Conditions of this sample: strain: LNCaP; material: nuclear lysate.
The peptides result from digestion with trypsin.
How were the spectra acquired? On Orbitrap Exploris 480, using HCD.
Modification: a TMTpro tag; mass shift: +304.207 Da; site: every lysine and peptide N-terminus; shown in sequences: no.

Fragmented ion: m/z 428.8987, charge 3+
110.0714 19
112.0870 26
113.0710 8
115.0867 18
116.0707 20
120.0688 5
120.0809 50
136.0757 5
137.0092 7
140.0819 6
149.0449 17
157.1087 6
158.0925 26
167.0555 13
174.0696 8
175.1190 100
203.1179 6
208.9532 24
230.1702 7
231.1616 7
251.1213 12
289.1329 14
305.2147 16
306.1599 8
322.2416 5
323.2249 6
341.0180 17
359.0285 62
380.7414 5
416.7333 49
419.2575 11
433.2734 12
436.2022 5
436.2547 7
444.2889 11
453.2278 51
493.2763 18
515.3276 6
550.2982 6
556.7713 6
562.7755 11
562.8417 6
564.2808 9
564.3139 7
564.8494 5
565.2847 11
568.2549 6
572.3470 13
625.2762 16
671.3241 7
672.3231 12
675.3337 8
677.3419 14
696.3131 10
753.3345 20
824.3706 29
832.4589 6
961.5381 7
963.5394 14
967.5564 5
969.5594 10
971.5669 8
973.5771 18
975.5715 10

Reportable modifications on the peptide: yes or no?
Nope.

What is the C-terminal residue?
R = arginine.

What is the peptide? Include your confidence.
1) RAGAGDFMR, probability 0.99

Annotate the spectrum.
112.0870 imm. R-NH3, 120.0809 imm. F, 157.1087 y1-H2O, 158.0925 y1-NH3, 175.1190 y1, 231.1616 b1++, 289.1329 y2-NH3, 305.2147 intact tag, 306.1599 y2, 416.7333 b6++, 436.2022 y3-NH3, 453.2278 y3, 515.3276 b2-NH3, 568.2549 y4, 572.3470 b3-NH3, 625.2762 y5, 696.3131 y6, 753.3345 y7, 824.3706 y8, 832.4589 b6

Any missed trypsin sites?
Total missed: 1 (after R1).